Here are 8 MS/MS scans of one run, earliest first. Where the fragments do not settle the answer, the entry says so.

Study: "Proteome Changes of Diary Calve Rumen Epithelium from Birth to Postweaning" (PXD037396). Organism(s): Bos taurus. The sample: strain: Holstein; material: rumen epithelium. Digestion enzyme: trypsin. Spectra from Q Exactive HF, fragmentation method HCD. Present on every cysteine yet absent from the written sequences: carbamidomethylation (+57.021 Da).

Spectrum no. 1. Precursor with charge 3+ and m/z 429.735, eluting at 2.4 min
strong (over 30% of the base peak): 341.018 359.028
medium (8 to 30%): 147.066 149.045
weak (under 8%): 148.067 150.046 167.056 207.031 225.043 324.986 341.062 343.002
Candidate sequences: none found
Neutral mass: 1286.183 Da

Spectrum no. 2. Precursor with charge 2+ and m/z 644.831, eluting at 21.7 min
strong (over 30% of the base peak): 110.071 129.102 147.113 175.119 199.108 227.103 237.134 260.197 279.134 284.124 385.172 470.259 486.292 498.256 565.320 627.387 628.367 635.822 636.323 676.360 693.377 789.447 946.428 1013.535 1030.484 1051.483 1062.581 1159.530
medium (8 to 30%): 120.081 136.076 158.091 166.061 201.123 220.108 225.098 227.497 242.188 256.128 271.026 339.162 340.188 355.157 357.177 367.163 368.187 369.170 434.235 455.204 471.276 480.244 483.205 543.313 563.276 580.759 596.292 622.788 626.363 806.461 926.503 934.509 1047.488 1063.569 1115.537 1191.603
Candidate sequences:
  QFSHLIESTAR: 90%
Intensity explained: 22%; Neutral mass: 1287.647 Da
Labelled peaks: {"110.071": "immonium H", "120.081": "immonium F", "158.091": "y1-NH3", "175.119": "y1", "434.235": "y4", "563.276": "y5", "636.323": "precursor-NH3²⁺", "676.360": "y6", "789.447": "y7", "926.503": "y8", "1013.535": "y9"}

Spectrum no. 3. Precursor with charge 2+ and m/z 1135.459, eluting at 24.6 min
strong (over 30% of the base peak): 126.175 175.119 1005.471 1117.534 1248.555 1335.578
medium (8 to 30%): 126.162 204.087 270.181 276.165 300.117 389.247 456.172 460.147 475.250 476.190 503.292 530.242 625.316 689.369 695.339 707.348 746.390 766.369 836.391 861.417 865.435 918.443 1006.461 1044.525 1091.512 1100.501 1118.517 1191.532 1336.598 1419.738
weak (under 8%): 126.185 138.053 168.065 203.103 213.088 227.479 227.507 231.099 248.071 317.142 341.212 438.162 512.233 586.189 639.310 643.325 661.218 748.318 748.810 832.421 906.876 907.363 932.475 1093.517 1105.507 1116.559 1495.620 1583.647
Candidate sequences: no reliable match
Neutral mass: 2268.903 Da

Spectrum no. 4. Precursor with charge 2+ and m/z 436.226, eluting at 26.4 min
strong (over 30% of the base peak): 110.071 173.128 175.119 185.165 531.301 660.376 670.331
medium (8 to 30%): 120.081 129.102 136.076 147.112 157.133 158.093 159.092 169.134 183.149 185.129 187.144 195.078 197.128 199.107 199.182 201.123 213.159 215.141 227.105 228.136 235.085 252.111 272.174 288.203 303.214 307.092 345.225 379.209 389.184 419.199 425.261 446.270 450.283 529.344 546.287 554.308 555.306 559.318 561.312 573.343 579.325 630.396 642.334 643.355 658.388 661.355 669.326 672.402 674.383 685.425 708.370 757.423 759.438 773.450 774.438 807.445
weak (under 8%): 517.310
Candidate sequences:
  NPEWGLR: 85%
Intensity explained: 22%; Neutral mass: 870.437 Da
Labelled peaks: {"158.093": "y1-NH3", "159.092": "immonium W", "175.119": "y1", "195.078": "b2-NH3", "288.203": "y2", "345.225": "y3", "379.209": "y6²⁺", "531.301": "y4", "642.334": "y5-H2O"}

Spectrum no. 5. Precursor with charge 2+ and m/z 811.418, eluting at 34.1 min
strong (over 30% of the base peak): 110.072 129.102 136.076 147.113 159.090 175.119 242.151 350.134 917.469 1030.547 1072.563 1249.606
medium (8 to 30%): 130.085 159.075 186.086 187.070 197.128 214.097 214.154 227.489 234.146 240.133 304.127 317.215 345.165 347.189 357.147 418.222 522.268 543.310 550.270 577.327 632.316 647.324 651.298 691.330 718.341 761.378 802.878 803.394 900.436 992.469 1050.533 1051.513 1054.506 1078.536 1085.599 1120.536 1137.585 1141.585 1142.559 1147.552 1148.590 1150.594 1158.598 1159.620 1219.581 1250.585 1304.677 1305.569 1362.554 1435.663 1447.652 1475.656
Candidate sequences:
  EGYLQIGVNTQAAEK picked at isotope +1: 90%
Intensity explained: 36%; Neutral mass: 1620.821 Da (M+1 peak)
Labelled peaks: {"129.102": "y1-H2O", "130.085": "y1-NH3", "136.076": "immonium Y", "147.113": "y1", "159.075": "a2", "187.070": "b2", "347.189": "y3", "350.134": "b3", "418.222": "y4", "647.324": "y6", "761.378": "b7", "900.436": "y9-NH3", "917.469": "y9", "1030.547": "y10", "1141.585": "y11-NH3", "1158.598": "y11"}

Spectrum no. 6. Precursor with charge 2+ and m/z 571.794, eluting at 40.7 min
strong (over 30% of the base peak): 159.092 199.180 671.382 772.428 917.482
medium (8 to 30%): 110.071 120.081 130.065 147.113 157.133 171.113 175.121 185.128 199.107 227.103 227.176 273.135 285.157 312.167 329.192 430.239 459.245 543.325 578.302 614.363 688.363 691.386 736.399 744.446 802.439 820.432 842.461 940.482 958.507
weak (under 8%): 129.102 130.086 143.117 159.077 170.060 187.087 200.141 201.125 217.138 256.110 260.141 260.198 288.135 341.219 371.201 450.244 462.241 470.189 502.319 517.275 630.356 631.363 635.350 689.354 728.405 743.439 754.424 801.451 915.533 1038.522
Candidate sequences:
  TTGFTFVVDR: 70%
Neutral mass: 1141.573 Da
Labelled peaks: {"120.081": "immonium F", "175.121": "y1", "371.201": "y3-H2O", "462.241": "y8-NH3²⁺", "635.350": "y5", "736.399": "y6", "940.482": "y8"}

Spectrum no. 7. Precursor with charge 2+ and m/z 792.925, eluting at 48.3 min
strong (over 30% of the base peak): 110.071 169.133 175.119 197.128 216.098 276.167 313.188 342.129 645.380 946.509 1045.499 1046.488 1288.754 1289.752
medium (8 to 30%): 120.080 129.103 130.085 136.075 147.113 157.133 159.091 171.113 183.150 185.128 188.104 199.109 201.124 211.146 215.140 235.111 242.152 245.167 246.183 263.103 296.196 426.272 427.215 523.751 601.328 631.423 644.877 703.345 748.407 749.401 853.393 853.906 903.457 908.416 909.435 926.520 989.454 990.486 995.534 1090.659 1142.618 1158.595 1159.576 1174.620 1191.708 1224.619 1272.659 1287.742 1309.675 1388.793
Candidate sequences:
  ALQLLHCFPLDTR picked at isotope +1: 90%
Intensity explained: 25%; Neutral mass: 1583.835 Da (M+1 peak)
Labelled peaks: {"110.071": "immonium H", "120.080": "immonium F", "157.133": "a2", "175.119": "y1", "185.128": "b2", "276.167": "y2", "313.188": "b3", "426.272": "b4", "601.328": "y5", "748.407": "y6", "908.416": "y7", "1045.499": "y8", "1158.595": "y9"}

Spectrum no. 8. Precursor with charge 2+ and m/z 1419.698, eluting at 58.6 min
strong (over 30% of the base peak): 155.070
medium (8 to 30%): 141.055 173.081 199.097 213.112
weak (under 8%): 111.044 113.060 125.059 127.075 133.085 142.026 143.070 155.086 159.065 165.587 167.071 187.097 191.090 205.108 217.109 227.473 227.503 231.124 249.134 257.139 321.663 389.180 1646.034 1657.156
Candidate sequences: no peptide assigned
Neutral mass: 2837.381 Da